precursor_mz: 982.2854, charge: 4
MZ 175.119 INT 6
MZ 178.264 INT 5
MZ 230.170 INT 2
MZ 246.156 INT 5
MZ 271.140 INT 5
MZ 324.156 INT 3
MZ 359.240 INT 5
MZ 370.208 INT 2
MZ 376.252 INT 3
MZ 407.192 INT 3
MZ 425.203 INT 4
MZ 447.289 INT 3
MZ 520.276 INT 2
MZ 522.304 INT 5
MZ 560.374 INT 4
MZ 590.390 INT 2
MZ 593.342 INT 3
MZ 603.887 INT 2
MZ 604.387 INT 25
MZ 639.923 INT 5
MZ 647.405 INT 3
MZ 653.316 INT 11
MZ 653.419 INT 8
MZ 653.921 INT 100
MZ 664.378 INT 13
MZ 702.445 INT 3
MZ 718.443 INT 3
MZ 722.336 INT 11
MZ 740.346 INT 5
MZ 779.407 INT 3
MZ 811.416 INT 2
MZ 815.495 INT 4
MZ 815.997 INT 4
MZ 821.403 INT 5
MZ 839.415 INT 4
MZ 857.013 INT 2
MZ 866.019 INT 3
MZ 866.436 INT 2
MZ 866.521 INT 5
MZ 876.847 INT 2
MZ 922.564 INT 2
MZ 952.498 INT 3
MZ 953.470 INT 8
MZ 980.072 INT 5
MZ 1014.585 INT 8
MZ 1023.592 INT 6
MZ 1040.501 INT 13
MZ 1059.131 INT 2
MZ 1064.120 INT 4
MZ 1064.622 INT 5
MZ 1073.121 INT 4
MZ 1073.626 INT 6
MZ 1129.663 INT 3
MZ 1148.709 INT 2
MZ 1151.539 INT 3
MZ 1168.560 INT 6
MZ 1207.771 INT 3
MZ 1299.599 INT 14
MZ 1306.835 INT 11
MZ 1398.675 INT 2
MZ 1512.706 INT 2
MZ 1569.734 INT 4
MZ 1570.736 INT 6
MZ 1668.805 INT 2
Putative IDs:
* [TMTpro]-AALSAGK[TMTpro]VPPETIDSVIVGNVMQSSSDAAYLAR	0.99
PTMs: a TMTpro tag on the N-terminus and a TMTpro tag on K7
Formula: C159[13C]14H287N41[15N]4O55S
Monoisotopic mass: 3925.1116 Da
Precursor mass error: +0.2 ppm
Bond coverage: 30 of 32
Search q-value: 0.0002
Species: Mus musculus
Observed mass: 3925.112 Da
Peak annotations:
175.119	y1
246.156	y2
359.240	y3
522.304	y4
593.342	y5
664.378	y6
779.407	y7
866.436	y8
953.470	y9
1040.501	y10
1168.560	y11
1299.599	y12
1398.675	y13
1512.706	y14
1569.734	y15
1668.805	y16
376.252	b1
447.289	b2
560.374	b3
647.405	b4
718.443	b5
1207.771	b7
604.387	b7 2+
1306.835	b8
653.921	b8 2+
702.445	b9 2+
815.495	b11 2+
866.019	b12 2+
922.564	b13 2+
980.072	b14 2+
1023.592	b15 2+
1073.121	b16 2+
1129.663	b17 2+
1151.539	y11-NH3
857.013	b12-H2O 2+
1014.585	b15-H2O 2+
1064.120	b16-H2O 2+
1064.622	b16-NH3 2+
271.140	internal VGN
324.156	internal PPE
370.208	internal VGNV
425.203	internal PPET
653.316	internal PPETID
815.997	b11 2+ M+1
866.521	b12 2+ M+1
1073.626	b16 2+ M+1
1570.736	y15 M+1

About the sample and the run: Species sampled: Mus musculus. Conditions of this sample: material: heart. The proteins underwent trypsin digestion. Instrument = Orbitrap Fusion Lumos; fragmentation = HCD.